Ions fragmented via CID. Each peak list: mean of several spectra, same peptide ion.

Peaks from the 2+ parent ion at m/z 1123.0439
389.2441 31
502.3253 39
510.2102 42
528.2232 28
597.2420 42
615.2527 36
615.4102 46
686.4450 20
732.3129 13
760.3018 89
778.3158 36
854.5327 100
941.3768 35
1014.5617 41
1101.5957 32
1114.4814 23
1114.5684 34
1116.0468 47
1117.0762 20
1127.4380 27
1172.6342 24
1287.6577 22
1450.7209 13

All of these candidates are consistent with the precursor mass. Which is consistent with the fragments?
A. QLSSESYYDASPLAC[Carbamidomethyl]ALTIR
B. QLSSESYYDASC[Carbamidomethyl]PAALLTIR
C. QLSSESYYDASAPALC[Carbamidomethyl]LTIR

B: QLSSESYYDASC[Carbamidomethyl]PAALLTIR. The counts of b and y ions that match are 7 for A, 10 for B and 7 for C.

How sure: 0.99
Ion assignments: 389.2441 y3, 502.3253 y4, 528.2232 b5-NH3, 615.2527 b6-NH3, 615.4102 y5, 686.4450 y6, 778.3158 b7-NH3, 854.5327 y8, 941.3768 b8-NH3, 1014.5617 y9, 1101.5957 y10, 1127.4380 b10-NH3, 1172.6342 y11, 1287.6577 y12, 1450.7209 y13